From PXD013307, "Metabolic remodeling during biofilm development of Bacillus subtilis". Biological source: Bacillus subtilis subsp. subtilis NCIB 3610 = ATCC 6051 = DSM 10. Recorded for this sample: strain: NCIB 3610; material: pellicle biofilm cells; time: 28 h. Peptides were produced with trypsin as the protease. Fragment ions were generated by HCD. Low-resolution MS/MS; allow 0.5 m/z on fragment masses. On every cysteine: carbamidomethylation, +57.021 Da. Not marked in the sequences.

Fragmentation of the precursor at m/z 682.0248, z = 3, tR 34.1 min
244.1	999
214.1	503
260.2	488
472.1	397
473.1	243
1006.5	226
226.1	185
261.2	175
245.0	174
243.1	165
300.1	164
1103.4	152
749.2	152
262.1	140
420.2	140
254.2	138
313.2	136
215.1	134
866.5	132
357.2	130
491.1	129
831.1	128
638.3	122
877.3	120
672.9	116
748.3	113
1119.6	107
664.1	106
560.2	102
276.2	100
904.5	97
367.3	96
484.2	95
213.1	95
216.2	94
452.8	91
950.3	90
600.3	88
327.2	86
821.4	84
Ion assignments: 214.1 b2+, 226.1 y2-H2O+, 244.1 y2+, 313.2 b3+, 452.8 y8++, 638.3 y11++, 831.1 y15++, 866.5 y16++, 904.5 y8+
Candidates: {"VNVATIDGK(but)TAPEYDGVPK": "30%"}